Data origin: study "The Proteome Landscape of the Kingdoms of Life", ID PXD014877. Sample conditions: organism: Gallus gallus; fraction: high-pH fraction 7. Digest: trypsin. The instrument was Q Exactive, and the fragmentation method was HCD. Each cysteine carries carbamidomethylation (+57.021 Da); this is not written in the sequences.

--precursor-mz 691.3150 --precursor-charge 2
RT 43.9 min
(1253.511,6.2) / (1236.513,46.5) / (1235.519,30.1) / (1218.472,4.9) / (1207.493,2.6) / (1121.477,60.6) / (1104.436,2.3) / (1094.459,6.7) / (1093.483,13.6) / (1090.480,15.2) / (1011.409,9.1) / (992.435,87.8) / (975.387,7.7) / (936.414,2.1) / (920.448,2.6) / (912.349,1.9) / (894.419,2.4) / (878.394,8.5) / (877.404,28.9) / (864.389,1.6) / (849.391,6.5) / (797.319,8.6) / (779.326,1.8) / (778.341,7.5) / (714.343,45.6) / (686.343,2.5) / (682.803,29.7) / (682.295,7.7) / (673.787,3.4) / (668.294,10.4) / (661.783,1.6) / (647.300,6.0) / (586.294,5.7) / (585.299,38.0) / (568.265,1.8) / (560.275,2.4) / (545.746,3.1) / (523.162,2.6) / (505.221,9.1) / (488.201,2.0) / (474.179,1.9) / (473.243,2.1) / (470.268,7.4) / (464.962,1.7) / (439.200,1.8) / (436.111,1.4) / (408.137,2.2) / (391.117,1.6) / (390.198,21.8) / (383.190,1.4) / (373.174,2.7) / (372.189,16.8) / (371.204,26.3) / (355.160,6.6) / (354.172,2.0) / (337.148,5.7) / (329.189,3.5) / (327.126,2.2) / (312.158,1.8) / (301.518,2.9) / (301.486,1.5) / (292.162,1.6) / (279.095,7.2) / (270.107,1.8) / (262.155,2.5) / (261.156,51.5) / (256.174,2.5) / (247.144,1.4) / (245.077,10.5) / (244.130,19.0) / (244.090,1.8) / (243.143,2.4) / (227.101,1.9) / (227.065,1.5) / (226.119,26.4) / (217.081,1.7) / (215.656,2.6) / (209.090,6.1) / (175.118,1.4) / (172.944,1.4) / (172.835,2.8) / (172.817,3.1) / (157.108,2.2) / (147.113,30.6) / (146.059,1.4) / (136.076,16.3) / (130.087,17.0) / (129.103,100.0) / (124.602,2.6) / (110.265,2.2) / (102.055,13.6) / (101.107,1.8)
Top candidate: RVDVDEYDENK
Match probability: 99%
Also possible: none in contention
Mods: none
Elemental formula: C57H88N16O24
Calculated mass: 1380.6157 Da
Error: -0.2 ppm
Bond coverage: 9 of 10
Protein: Actin related protein 2/3 complex subunit 5 (ARPC5, A0A8V0YBG6)
Taxon: Gallus gallus
Precursor neutral mass: 1380.615 Da
Stretches of unproven order: R1-V2
Assigned peaks: 101.11 imm(K) | 102.06 imm(E) | 129.10 y1-H2O | 130.09 y1-NH3 | 136.08 imm(Y) | 147.11 y1 | 217.08 internal-DE-CO | 227.07 internal-DE-H2O | 243.14 y2-H2O | 244.13 y2-NH3 | 245.08 internal-DE | 256.17 b2 | 261.16 y2 | 279.10 internal-YD | 354.17 b3-NH3 | 371.20 b3 | 372.19 y3-H2O | 373.17 y3-NH3 | 390.20 y3 | 408.14 internal-DEY | 439.20 b7++ | 470.27 b4 | 488.20 y4-NH3 | 505.22 y4 | 568.27 b5-NH3 | 585.30 b5 | 668.29 y5 | 682.80 precursor-NH3++ | 686.34 a6 | 714.34 b6 | 779.33 y6-H2O | 797.32 y6 | 877.40 b7 | 912.35 y7 | 992.44 b8 | 1011.41 y8 | 1093.48 a9 | 1104.44 b9-NH3 | 1121.48 b9 | 1207.49 y10-H2O | 1218.47 b10-NH3 | 1235.52 b10